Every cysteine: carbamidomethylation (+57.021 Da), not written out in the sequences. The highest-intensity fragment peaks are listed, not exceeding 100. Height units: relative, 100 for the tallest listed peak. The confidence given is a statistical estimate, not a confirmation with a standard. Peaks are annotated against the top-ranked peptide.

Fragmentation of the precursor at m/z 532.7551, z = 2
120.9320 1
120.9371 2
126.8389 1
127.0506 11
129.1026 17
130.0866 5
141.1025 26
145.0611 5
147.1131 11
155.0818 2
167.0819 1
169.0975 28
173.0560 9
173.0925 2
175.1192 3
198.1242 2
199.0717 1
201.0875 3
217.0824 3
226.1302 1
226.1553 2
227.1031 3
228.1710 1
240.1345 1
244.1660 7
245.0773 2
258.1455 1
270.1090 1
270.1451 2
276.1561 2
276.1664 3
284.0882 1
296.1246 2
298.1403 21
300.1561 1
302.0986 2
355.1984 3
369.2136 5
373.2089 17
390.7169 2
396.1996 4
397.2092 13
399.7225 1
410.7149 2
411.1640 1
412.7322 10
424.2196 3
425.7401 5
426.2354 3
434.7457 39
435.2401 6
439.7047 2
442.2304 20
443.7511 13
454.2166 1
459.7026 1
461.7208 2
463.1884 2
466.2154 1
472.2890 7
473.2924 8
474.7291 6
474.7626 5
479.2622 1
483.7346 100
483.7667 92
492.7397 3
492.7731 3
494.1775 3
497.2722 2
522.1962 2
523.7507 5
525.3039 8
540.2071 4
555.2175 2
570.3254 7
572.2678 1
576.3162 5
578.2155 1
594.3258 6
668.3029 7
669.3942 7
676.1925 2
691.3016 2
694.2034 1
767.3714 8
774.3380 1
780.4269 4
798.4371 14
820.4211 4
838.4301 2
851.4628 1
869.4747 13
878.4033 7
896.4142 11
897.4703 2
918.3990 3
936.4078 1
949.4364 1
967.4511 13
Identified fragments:
- 147.1131: y1 +K
- 276.1561: y2 +E
- 373.2089: y3 +P
- 540.2071: y4 +S(+79.97)
- 668.3029: y5 +K
- 767.3714: y6 +V
- 896.4142: y7 +E
- 967.4511: y8 +A
- 169.0975: b2 +PA
- 298.1403: b3 +E
- 397.2092: b4 +V
- 525.3039: b5 +K
- 918.3990: b8 +S(+79.97)PE
- 459.7026: b8(2+)
- 129.1026: y1-18
- 130.0866: y1-17
- 258.1455: y2-18
- 355.1984: y3-18
- 442.2304: y4-98
- 522.1962: y4-18
- 570.3254: y5-98
- 669.3942: y6-98
- 798.4371: y7-98
- 878.4033: y7-18
- 399.7225: y7-98(2+)
- 439.7047: y7-18(2+)
- 869.4747: y8-98
- 949.4364: y8-18
- 435.2401: y8-98(2+)
- 594.3258: b6-98
- 820.4211: b8-98
- 410.7149: b8-98(2+)
- 141.1025: a2
- 270.1451: a3
- 369.2136: a4
- 483.7667: precursor-98(2+)
- 523.7507: precursor-18(2+)
- 173.0925: internal AE-28
- 201.0875: internal AE
- 227.1031: internal PE
- 228.1710: internal VK
- 300.1561: internal AEV
Candidate: PAEVKS(+79.97)PEK - 0.99
Cleavages seen: 8 of 8
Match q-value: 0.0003
From protein: Neurofilament heavy polypeptide (NEFH, P12036)
Organism: Homo sapiens
Precursor neutral mass: 1063.496 Da

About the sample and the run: Origin (species): Homo sapiens. Recorded for this sample: material: brain tissue, hippocampal formation; clinical group: Alzheimer's disease (Braak stage III-IV); extract: Fe(III)-IMAC phosphopeptide enrichment. Cleavage enzyme: trypsin. Mass spectrometer Q Exactive HF, fragmentation HCD.